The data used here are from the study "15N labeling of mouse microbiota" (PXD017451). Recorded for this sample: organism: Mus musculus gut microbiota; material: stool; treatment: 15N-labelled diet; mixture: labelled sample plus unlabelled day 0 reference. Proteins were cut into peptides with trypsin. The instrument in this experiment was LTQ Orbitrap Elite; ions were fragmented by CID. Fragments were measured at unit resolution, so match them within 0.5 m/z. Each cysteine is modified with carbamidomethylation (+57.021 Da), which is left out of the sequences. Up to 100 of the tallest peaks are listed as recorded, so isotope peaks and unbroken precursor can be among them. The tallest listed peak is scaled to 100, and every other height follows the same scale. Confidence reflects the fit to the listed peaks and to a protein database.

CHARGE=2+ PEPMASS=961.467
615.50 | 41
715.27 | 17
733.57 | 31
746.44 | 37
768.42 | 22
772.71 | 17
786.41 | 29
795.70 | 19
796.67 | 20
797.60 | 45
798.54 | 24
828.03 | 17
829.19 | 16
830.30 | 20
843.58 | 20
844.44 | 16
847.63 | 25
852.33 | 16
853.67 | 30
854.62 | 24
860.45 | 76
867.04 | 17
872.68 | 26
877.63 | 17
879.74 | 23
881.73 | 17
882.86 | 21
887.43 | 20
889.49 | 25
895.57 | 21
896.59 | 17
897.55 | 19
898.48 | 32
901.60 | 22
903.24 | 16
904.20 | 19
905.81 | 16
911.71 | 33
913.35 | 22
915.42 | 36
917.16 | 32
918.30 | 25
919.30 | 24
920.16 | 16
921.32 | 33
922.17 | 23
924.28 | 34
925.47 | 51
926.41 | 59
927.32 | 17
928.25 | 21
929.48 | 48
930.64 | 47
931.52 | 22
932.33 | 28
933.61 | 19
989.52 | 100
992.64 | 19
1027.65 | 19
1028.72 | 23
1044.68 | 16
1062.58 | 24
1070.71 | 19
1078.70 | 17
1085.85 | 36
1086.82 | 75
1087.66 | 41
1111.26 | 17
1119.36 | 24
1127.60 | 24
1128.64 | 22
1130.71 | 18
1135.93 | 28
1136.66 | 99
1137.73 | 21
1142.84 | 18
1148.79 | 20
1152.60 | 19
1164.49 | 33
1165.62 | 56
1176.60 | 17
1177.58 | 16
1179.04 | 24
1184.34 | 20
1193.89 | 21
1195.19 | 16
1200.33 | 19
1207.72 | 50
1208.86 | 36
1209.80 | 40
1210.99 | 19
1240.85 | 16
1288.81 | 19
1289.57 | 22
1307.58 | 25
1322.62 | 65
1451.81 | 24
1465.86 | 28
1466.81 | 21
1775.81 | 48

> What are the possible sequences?
DIELEDAFENMGAQLVK [99%]

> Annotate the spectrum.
[(615.50, "y6"), (715.27, "b6"), (746.44, "y7"), (768.42, "b7-H2O"), (786.41, "b7"), (847.63, "y15^2"), (860.45, "y8"), (904.20, "y16^2"), (915.42, "b8-H2O"), (989.52, "y9"), (1062.58, "b9"), (1136.66, "y10"), (1137.73, "y10 isotope"), (1176.60, "b10"), (1207.72, "y11"), (1208.86, "y11 isotope"), (1289.57, "b11-H2O"), (1307.58, "b11"), (1322.62, "y12"), (1451.81, "y13"), (1775.81, "b16")]

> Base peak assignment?
m/z 989.52 is assigned as y9, that is, the last 9 residues (ENMGAQLVK), charge 1+.

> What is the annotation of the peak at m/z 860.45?
m/z 860.45: y8, the last 8 residues (NMGAQLVK), charge 1+.

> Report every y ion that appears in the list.
y6, y7, y8, y9, y10, y11, y12, y13, y15 and y16.

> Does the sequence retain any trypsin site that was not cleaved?
Zero missed sites.